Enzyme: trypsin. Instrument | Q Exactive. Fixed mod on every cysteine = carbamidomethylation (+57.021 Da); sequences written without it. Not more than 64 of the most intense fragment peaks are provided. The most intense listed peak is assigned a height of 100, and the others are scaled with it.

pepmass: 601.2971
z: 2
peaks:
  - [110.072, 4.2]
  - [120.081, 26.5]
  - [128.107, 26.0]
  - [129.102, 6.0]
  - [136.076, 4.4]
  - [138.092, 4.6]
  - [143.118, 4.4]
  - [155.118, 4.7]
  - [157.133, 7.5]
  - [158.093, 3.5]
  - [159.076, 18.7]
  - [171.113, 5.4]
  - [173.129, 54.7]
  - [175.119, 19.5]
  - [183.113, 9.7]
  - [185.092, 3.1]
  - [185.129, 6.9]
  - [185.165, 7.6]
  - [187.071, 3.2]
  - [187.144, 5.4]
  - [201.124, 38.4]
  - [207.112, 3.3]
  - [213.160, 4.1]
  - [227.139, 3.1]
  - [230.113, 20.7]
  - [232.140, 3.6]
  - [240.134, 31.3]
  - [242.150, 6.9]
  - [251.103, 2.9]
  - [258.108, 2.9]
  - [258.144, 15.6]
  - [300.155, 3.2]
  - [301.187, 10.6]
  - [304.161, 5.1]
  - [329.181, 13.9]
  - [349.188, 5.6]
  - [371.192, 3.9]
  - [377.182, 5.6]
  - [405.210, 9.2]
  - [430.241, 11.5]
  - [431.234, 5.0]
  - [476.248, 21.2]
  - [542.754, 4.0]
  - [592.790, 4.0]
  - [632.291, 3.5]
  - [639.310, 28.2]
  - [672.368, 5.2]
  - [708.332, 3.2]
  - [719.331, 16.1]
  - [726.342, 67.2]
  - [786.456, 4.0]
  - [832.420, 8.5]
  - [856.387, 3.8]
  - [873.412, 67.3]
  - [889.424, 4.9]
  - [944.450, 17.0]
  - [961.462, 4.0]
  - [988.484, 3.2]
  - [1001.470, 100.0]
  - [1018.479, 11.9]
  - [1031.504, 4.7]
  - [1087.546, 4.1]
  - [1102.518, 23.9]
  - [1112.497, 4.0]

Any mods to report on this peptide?
No.

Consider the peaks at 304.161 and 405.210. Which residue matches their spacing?
With a residue mass of 101.048, threonine (T) matches the gap of 101.049.

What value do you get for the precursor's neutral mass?
It is 1200.580 Da, since (m/z − 1.00728) × 2 gives that value.

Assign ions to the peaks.
1001.470 -> y(9); 873.412 -> y(7); 726.342 -> b(7); 173.129 -> a(2); 201.124 -> b(2); 240.134 -> b(3)-H2O; 639.310 -> y(5); 120.081 -> imm. F; 1102.518 -> y(10); 476.248 -> b(5); 230.113 -> internal-TGA; 175.119 -> y(1); 159.076 -> internal-TG; 944.450 -> y(8); 258.144 -> b(3); 329.181 -> b(4); 301.187 -> a(4); 183.113 -> b(2)-H2O; 405.210 -> y(3); 377.182 -> internal-TGAF; 304.161 -> y(2); 136.076 -> imm. Y; 542.754 -> y(10)-H2O++; 592.790 -> parent-NH3++; 856.387 -> y(7)-NH3; 158.093 -> y(1)-NH3; 708.332 -> b(7)-H2O; 251.103 -> internal-SY

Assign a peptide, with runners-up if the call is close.
VTGAFSYATER [high, 99%]